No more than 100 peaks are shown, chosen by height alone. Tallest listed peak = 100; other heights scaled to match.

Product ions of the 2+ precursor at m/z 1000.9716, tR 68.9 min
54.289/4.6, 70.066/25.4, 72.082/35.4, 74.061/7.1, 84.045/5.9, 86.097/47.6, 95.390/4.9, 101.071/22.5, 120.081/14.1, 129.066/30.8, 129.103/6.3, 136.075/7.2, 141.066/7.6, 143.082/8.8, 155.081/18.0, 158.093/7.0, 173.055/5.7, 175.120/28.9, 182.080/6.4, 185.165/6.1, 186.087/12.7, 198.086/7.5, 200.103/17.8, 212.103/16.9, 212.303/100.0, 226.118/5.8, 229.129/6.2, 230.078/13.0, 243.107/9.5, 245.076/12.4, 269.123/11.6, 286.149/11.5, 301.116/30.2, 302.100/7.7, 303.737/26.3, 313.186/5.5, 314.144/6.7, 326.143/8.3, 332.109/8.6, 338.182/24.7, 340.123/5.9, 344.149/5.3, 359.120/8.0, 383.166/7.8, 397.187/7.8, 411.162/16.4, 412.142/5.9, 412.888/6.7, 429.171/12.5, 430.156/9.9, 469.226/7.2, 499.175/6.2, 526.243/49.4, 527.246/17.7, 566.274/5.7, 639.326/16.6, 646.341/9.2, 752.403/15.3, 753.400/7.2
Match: GAAGGDESSLFAADLLGMYR - confident, 99%
Calculated monoisotopic mass: 1999.9309 Da
Precursor error: -1.1 ppm
Share of listed intensity explained: 52%
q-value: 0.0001
Protein match: Peptide chain release factor 1 (prfA, A0A3F3HEV7)
Location: 116-135
Species: Fructobacillus tropaeoli
Residues whose order the peaks leave open: G1-A2, E7-D14
Identified fragments: 175.120 -> y1 | 338.182 -> y2 | 469.226 -> y3 | 526.243 -> y4 | 639.326 -> y5 | 752.403 -> y6 | 129.066 -> b2 | 200.103 -> b3 | 314.144 -> b5 | 429.171 -> b6 | 158.093 -> y1-17 | 411.162 -> b6-18 | 101.071 -> a2 | 286.149 -> a5 | 186.087 -> int. AGG | 230.078 -> int. GGD | 301.116 -> int. AGGD | 302.100 -> int. GDE | 332.109 -> int. DES | 359.120 -> int. GGDE | 84.045 -> immonium E-18 | 86.097 -> immonium L/I | 120.081 -> immonium F | 136.075 -> immonium Y | 527.246 -> y4 M+1 | 753.400 -> y6 M+1

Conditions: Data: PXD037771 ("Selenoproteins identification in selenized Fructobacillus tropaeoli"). Biological source: Fructobacillus tropaeoli. Sample conditions: strain: CRL 2034; material: cell-free extract; medium: MRSf; time: 24 h growth; extract: size-exclusion chromatography selenium peak fraction, trypsin digest. Cleaved with trypsin. Measured on Q Exactive HF (HCD).